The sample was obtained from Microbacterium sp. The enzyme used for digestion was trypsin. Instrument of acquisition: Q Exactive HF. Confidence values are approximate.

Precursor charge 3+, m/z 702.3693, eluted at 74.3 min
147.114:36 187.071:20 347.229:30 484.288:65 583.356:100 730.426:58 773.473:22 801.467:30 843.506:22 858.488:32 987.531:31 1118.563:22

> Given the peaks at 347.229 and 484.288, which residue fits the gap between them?
The two peaks differ by 137.059; this matches histidine (H), residue mass 137.059.

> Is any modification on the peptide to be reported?
Yes. What should be reported: carbamidomethylation on C10.

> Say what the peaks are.
y1 +K: 147.114
y3 +SL: 347.229
y4 +H: 484.288
y7 +FLV: 843.506
y9 +C(cam)D: 1118.563
b5: 583.356
b6 +F: 730.426
b7 +A: 801.467
b8 +G: 858.488
b9 +E: 987.531
a7: 773.473
internal-GE: 187.071

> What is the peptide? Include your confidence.
1. LREALFAGEC(cam)DFLVHSLK - 99%

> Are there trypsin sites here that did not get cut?
No cut occurred after R2, so the count is 1.